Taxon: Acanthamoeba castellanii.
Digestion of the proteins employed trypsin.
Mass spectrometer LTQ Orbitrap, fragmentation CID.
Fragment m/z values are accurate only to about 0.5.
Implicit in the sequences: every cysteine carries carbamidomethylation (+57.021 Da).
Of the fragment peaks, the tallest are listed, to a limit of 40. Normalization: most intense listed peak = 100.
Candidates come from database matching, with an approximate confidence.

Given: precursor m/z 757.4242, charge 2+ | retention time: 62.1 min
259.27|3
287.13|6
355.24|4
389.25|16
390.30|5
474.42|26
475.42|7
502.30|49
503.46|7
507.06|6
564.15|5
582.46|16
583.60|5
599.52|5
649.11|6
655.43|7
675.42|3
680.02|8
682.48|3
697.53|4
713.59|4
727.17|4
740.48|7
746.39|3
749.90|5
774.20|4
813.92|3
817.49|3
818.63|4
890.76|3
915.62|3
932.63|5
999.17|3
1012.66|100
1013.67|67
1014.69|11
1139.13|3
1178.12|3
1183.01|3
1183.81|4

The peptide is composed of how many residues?
The peptide has 15 residues.

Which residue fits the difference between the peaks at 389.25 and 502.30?
A difference of 113.05 is observed; it matches leucine or isoleucine (L/I), residue mass 113.08.

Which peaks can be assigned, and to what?
ion	m/z
y6	582.46
y7 +D	697.53
y9 +FA	915.62
y10 +P	1012.66
y10^2	507.06
b4	389.25
b5 +I	502.30
b6 +P	599.52
b7 +F	746.39
b8 +A	817.49
b9 +D	932.63
a5	474.42
b4+i	390.30
b5+i	503.46
y6+i	583.60
y10+i	1013.67

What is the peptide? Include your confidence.
AFLGIPFADPPLGAK (99%)

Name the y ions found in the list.
y6, y7, y9 and y10.

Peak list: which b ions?
b4, b5, b6, b7, b8 and b9.

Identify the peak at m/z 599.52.
It is b6 at m/z 599.52: the first 6 residues (AFLGIP), charge 1+.

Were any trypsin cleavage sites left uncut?
Missed cleavages: none.